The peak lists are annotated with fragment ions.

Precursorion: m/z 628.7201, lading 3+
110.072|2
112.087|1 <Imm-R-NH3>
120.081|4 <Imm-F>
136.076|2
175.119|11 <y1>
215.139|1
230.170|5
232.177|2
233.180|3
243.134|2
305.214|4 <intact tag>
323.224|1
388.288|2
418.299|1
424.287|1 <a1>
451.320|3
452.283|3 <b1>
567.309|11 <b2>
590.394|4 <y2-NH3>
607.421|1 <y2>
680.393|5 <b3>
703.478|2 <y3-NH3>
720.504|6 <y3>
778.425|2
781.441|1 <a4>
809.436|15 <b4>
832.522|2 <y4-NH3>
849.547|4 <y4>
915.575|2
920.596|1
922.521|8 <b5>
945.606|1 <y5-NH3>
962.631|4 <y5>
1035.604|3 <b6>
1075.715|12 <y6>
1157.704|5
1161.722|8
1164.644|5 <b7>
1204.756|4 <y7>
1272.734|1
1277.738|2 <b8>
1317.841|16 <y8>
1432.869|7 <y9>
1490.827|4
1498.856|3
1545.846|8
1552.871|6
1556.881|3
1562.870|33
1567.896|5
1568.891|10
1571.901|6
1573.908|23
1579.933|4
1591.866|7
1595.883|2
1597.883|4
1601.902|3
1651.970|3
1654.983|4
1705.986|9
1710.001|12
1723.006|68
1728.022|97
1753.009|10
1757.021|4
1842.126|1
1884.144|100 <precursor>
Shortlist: {"(+304.21)-FDLELLEIK(+304.21)R": "99%"}
Mods: a TMTpro tag on the N-terminus and a TMTpro tag on K9
Error: +0.4 ppm
Cleavages seen: 9 of 9
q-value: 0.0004
Protein match: RWD domain-containing protein 1 (RWDD1, A0A9F2NCR8)
Protein's organism: Python bivittatus
Order not fixed by the main ion series: none

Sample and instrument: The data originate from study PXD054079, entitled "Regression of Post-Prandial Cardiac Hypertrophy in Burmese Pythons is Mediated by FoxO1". Origin (species): Python bivittatus. Experimental condition: material: heart ventricle tissue; mixed: pooled feeding timepoints (TMT multiplex). Digest: trypsin. Instrument used: Q Exactive HF-X. Fragment peaks have been charge-reduced to 1+ wherever their charge could be determined.